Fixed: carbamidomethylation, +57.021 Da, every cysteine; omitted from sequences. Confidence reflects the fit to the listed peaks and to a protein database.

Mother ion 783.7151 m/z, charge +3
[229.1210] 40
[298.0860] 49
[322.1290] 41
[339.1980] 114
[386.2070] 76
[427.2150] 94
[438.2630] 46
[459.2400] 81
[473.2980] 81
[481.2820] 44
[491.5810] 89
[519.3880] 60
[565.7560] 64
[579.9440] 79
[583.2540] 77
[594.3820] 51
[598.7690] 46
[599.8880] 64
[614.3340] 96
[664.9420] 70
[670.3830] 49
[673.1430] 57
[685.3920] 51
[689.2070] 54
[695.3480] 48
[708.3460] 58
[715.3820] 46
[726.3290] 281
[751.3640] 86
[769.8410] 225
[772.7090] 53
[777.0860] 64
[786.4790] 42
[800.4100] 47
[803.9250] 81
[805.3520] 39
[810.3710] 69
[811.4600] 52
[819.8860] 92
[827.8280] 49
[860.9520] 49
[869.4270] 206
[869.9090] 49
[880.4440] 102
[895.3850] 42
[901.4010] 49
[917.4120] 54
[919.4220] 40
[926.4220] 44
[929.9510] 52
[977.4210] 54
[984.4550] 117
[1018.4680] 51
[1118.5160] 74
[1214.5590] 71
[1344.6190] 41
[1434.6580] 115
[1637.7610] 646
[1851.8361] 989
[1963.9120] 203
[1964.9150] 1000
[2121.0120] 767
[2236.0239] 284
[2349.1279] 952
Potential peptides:
1. IDGVIDVVSGYTGGHQENPTYK, 90%
Modifications: none
Chemical formula: C103H157N27O36
Monoisotopic mass: 2348.1285 Da
Mass error: -2.1 ppm
Matched intensity: 64%
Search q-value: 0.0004
Observed mass: 2348.123 Da
Assigned peaks:
1964.9150 → y18
1851.8361 → y17
2349.1279 → p
2121.0120 → y20
1637.7610 → y15
2236.0239 → y21
726.3290 → y13²⁺
769.8410 → y14²⁺
751.3640 → y6
1118.5160 → y21²⁺
1214.5590 → y11-NH3
810.3710 → y15-H2O²⁺
565.7560 → y10²⁺
917.4120 → y17-H2O²⁺
811.4600 → b8
926.4220 → y17²⁺
229.1210 → b2

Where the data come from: Proteolytic enzyme: trypsin. Instrument for these spectra: timsTOF Pro.